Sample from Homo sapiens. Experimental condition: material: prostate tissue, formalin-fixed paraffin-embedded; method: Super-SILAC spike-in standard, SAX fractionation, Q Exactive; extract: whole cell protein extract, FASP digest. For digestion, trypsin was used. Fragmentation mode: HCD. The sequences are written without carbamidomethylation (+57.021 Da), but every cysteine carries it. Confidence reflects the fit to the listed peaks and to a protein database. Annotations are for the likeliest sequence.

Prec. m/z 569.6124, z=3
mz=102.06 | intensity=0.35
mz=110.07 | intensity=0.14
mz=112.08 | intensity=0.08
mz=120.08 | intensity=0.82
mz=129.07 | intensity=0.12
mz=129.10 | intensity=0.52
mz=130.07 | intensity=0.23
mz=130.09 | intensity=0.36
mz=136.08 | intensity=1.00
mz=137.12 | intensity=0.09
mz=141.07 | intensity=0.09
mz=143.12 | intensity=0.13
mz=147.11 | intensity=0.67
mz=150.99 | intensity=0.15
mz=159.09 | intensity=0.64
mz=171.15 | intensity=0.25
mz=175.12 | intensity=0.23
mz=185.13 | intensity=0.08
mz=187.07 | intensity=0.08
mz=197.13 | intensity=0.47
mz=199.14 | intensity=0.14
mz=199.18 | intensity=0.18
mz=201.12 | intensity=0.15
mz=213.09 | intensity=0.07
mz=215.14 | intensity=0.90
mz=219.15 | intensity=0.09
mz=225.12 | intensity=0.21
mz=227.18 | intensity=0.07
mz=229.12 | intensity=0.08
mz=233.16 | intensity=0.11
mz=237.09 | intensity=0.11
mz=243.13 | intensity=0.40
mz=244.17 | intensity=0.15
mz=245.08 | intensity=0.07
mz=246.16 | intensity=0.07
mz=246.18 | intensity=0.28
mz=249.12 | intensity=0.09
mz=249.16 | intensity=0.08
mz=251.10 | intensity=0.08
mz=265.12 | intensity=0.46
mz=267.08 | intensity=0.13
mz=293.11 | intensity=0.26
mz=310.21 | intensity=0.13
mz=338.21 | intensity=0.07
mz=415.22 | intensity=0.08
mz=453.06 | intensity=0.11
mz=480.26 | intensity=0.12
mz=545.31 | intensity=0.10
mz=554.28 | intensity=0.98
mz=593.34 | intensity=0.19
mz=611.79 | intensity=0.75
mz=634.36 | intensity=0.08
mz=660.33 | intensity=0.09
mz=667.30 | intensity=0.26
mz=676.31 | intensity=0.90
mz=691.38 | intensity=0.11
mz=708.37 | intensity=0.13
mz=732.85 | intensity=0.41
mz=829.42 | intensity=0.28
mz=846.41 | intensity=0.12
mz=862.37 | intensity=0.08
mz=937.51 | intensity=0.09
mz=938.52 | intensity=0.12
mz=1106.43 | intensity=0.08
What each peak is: [(102.06, "a1"), (129.10, "y1-H2O"), (130.09, "y1-NH3"), (147.11, "y1"), (159.09, "W immonium"), (199.18, "LI-CO internal"), (215.14, "a2"), (225.12, "b2-H2O"), (227.18, "LI internal"), (243.13, "b2"), (245.08, "EN[+0.9840] internal"), (246.18, "y2"), (554.28, "y9++"), (611.79, "y10++"), (634.36, "y5"), (667.30, "y11-H2O++"), (676.31, "y11++"), (732.85, "y12++"), (846.41, "y7-H2O")]
Proposed peptides:
* ELIEN[+0.9840]SRDDTTWVK [high, 99%]
Chemical formula: C73H115N19O28
Calculated mass: 1705.8159 Da
Precursor mass error: -0.3 ppm
Cleavages seen: 7 of 13
Species: Homo sapiens
Order not fixed by the main ion series: E1-L2, S6-D9, T10-W12